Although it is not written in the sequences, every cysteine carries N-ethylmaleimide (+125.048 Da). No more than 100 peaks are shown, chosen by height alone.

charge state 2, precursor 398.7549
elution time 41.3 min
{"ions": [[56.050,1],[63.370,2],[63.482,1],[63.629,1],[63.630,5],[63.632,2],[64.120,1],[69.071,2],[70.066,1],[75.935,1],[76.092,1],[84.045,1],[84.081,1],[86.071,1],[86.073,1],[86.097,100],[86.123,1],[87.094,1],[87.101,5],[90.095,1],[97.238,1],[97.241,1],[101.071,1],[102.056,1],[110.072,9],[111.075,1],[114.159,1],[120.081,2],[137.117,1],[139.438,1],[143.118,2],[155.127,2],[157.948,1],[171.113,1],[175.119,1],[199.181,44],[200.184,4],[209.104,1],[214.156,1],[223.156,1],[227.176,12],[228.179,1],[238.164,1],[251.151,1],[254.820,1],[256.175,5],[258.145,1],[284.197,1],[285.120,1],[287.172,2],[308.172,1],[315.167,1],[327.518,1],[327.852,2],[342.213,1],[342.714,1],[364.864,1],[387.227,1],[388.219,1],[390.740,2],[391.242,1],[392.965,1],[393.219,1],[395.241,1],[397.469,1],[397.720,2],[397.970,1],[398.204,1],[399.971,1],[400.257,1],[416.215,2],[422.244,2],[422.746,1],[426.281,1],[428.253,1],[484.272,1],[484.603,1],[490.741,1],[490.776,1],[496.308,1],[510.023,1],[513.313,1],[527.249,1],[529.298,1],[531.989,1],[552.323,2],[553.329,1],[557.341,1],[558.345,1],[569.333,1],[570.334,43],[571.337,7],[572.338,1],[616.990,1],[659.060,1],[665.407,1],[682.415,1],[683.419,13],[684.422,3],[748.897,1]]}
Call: ILGSGLTK(+8) [confident, 99%]
Theoretical neutral mass: 795.4946 Da; Explained intensity: 78%; Bonds covered: 7 of 7; Protein: T-complex protein 1 subunit theta (CCT8, Q7K3J0); Species: Drosophila melanogaster; Residues whose order the peaks leave open: none
Annotated peaks: 86.097 is L/I immonium, 87.101 is L/I immonium isotope, 137.117 is y1-H2O+, 143.118 is internal LG-CO, 155.127 is y1+, 171.113 is internal LG, 199.181 is a2+, 200.184 is a2+ isotope, 227.176 is b2+, 228.179 is b2+ isotope, 238.164 is y2-H2O+, 256.175 is y2+, 258.145 is internal LGS, 284.197 is b3+, 315.167 is internal LGSG, 342.213 is y7++, 342.714 is y7++ isotope, 400.257 is a5+, 426.281 is y4+, 428.253 is b5+, 513.313 is y5+, 552.323 is y6-H2O+, 553.329 is y6-H2O+ isotope, 570.334 is y6+, 571.337 is y6+ isotope, 572.338 is y6+ 2nd isotope, 665.407 is y7-H2O+, 683.419 is y7+, 684.422 is y7+ isotope

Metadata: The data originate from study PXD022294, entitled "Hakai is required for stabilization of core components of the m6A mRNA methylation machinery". The sample originates from Drosophila melanogaster. Sample conditions: strain: S2R+; material: cells; silac mix: Hakai knockdown (heavy) vs lacZ control knockdown (light), forward. Proteins were cut into peptides with trypsin. The mass spectrometer used was Q Exactive Plus, with HCD as the fragmentation method.